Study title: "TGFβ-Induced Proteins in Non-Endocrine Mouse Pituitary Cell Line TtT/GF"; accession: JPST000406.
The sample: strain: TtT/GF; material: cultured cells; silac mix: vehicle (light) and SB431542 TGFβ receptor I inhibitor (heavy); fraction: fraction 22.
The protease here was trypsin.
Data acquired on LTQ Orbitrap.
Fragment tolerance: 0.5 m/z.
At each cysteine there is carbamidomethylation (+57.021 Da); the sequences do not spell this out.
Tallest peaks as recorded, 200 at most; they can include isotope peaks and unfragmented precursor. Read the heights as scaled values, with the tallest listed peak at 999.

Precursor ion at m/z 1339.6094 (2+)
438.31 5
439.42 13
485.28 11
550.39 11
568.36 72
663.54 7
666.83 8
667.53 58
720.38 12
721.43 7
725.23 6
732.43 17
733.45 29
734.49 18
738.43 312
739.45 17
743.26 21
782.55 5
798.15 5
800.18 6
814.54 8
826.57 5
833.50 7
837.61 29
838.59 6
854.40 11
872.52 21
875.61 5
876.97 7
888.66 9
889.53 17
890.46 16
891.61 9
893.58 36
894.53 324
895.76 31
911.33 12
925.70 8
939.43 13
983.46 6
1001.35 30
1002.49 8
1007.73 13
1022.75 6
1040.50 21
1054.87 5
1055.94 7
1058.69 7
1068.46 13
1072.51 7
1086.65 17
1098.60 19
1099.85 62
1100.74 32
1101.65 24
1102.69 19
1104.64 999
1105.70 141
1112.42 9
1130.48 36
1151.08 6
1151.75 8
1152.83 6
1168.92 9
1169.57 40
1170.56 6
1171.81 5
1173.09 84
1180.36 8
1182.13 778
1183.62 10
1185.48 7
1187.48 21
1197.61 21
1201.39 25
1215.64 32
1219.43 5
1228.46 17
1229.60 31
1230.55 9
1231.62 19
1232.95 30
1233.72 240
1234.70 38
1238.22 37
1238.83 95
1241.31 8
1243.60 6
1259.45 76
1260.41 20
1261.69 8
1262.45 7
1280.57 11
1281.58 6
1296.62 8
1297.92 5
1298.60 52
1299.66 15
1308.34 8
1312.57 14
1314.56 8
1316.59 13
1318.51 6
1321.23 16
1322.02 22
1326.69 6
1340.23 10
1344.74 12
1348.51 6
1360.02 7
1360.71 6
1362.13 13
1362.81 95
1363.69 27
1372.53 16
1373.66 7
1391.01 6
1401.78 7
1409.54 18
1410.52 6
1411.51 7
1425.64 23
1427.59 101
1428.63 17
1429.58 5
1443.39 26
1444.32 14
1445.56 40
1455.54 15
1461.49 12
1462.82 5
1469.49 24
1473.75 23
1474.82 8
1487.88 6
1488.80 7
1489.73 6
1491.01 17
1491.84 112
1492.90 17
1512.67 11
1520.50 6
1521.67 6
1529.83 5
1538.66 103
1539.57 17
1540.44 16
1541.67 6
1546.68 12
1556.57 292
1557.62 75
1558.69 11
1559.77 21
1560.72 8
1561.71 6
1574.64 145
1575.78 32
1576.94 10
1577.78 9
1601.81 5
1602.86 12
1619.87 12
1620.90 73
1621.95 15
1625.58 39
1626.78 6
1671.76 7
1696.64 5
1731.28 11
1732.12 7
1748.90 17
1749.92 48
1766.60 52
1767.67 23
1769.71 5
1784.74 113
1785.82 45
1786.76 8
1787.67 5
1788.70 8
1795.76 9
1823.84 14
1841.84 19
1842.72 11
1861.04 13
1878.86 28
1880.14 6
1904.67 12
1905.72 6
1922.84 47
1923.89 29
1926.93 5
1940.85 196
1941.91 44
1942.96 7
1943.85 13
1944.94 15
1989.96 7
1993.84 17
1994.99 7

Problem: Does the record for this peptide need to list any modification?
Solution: Yes - a heavy SILAC label on R23.

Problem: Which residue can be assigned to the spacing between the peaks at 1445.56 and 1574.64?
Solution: The gap equals 129.08 and corresponds to glutamate (E), which has a residue mass of 129.04.

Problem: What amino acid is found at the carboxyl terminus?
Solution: R = arginine.

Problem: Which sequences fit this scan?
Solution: TTIPEEEEEEEEEPIGVAVEEER(+6), 99%

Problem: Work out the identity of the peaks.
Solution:
568.36	y4
667.53	y5
738.43	y6
739.45	y6 13C
837.61	y7
838.59	y7 13C
894.53	y8
1040.50	b9-H2O
1104.64	y10
1105.70	y10 13C
1169.57	b10-H2O
1170.56	b10-H2O 13C
1173.09	y20-H2O 2+
1182.13	y20 2+
1187.48	b10
1215.64	y11-H2O
1229.60	y21-H2O 2+
1233.72	y11
1234.70	y11 13C
1238.83	y21 2+
1298.60	b11-H2O
1299.66	b11-H2O 13C
1362.81	y12
1363.69	y12 13C
1427.59	b12-H2O
1428.63	b12-H2O 13C
1445.56	b12
1473.75	y13-H2O
1491.84	y13
1492.90	y13 13C
1556.57	b13-H2O
1557.62	b13-H2O 13C
1574.64	b13
1575.78	b13 13C
1620.90	y14
1621.95	y14 13C
1749.92	y15
1784.74	b15
1785.82	b15 13C
1878.86	y16
1922.84	b17-H2O
1923.89	b17-H2O 13C
1940.85	b17
1941.91	b17 13C

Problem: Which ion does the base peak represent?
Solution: m/z 1104.64 corresponds to y10, i.e. the last 10 residues (PIGVAVEEER), charge 1+.